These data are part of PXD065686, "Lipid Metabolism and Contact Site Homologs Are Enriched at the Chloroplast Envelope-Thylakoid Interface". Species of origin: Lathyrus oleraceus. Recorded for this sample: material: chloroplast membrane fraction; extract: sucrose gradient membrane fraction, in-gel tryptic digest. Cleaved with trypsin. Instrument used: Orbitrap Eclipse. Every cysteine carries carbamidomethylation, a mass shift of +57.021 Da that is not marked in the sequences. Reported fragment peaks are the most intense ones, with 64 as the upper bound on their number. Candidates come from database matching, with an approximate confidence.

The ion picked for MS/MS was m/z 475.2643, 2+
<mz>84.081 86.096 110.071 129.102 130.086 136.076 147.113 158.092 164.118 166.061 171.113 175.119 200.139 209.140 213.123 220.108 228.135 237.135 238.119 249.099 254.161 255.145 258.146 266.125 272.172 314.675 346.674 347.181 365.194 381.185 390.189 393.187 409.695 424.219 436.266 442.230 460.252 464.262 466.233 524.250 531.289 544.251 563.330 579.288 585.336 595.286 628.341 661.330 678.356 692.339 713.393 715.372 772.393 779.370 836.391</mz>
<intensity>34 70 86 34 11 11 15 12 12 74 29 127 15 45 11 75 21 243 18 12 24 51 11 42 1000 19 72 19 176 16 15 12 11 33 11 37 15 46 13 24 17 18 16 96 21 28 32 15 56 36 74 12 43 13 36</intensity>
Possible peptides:
- VHQVVDPR 0.99
Theoretical neutral mass: 948.5141 Da
Cleavages seen: 6 of 7
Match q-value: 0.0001
Measured neutral mass: 948.514 Da
Residues whose order the peaks leave open: V1-H2
Matched peaks: 272.172 y2+; 237.135 b2+; 365.194 b3+; 175.119 y1+; 110.071 immonium H; 713.393 y6+; 678.356 b6+; 255.145 y2-NH3+; 464.262 b4+; 209.140 a2+; 266.125 internal-HQ; 442.230 internal-QVVD; 254.161 y2-H2O+; 228.135 internal-QV; 585.336 y5+; 347.181 b3-H2O+; 563.330 b5+; 200.139 internal-QV-CO; 661.330 b6-NH3+; 158.092 y1-NH3+; 436.266 a4+